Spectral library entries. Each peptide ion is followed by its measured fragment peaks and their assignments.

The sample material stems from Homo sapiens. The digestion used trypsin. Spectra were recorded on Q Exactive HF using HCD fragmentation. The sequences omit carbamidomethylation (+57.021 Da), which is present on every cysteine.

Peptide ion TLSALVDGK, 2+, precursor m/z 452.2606
120.081, 13
129.102, 6 y1-H2O
136.076, 6
143.118, 10
147.113, 5 y1
173.128, 4
175.119, 5
185.128, 6
185.165, 18
187.144, 70 a2
199.180, 5
204.134, 13 y2
205.082, 4
207.008, 6
213.160, 7
215.139, 10 b2
221.095, 6
223.092, 22
239.106, 100
241.016, 7
249.019, 6
249.071, 33
251.106, 6
266.021, 12
267.031, 6
267.054, 4
272.159, 9 LSA internal
319.161, 14 y3
327.175, 8
353.155, 5
371.164, 6
373.144, 4
418.228, 6 y4
433.165, 11
472.288, 6
531.313, 5 y5
671.373, 5 y7-H2O
672.404, 11
681.284, 10
689.383, 24 y7
Assignment confidence: 99%